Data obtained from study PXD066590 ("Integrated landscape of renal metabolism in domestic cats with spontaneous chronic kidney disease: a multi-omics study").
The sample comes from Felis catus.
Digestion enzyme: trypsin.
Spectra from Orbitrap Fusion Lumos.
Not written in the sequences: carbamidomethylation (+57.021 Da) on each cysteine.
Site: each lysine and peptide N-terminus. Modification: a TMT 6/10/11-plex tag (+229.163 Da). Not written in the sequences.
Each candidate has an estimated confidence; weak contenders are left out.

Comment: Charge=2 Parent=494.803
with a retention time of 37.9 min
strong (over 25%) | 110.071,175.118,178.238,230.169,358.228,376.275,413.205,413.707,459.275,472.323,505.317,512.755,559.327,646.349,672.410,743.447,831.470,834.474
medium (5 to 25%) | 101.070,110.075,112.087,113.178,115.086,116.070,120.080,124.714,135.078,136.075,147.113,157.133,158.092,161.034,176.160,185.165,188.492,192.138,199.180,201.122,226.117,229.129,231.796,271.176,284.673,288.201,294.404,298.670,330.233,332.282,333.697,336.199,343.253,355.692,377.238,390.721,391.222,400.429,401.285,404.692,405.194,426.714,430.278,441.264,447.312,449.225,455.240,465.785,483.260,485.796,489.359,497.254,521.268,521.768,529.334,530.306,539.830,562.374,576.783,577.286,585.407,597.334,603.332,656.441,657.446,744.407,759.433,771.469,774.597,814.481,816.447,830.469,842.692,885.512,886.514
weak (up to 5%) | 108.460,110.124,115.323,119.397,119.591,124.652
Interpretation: LSELAAR
Certainty: likely
Ions assigned: 230.169 is whole tag, 175.118 is y1, 743.447 is b5, 672.410 is b4, 559.327 is b3, 646.349 is y6, 343.253 is b1, 430.278 is y4, 814.481 is b6, 158.092 is y1-NH3, 485.796 is parent-H2O++, 112.087 is immonium R-NH3, 229.129 is y2-NH3
Probably co-isolated: GATHNDALAILR (3+), giving 288.201 is y2, 358.228 is b2, 401.285 is y3, 459.275 is b3, 472.323 is y4, 585.407 is y5, 656.441 is y6, 771.469 is y7, 885.512 is y8